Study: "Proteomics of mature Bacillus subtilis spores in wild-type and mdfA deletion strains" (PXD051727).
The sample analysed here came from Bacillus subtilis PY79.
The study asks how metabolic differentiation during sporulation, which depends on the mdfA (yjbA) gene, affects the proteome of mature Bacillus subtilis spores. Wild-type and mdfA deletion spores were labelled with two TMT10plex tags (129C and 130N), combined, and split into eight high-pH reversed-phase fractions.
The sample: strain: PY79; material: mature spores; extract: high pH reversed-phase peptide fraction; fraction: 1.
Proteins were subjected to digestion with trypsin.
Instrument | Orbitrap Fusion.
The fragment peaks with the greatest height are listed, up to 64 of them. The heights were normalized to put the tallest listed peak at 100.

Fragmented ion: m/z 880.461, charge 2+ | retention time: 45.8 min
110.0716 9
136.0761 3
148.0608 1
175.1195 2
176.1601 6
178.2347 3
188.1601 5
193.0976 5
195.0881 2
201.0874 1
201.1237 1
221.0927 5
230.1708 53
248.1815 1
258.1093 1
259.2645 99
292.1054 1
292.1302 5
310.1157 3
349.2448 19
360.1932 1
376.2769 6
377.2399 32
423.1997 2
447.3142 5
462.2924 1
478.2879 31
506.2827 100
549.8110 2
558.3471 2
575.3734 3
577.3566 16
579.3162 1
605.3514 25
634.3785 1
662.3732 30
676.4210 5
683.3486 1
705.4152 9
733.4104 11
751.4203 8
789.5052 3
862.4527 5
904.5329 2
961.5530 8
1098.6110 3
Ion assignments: {"376.2769": "y1 +K(+229.16)", "447.3142": "y2 +A", "575.3734": "y3 +Q", "676.4210": "y4 +T", "789.5052": "y5 +L", "904.5329": "y6 +D", "961.5530": "y7 +G", "1098.6110": "y8 +H", "549.8110": "y8++", "221.0927": "b2 +GY", "292.1302": "b3 +A", "558.3471": "y3-NH3", "193.0976": "a2", "110.0716": "imm H", "136.0761": "imm Y", "230.1708": "intact tag"}
Leading candidate: GYAAEGIHGDLTQAK(+229.16)
Reliability: strong
Calculated monoisotopic mass: 1758.9104 Da
Explained intensity: 22%
Bonds covered: 10 of 14
Taxon: Bacillus subtilis
Observed mass: 1758.907 Da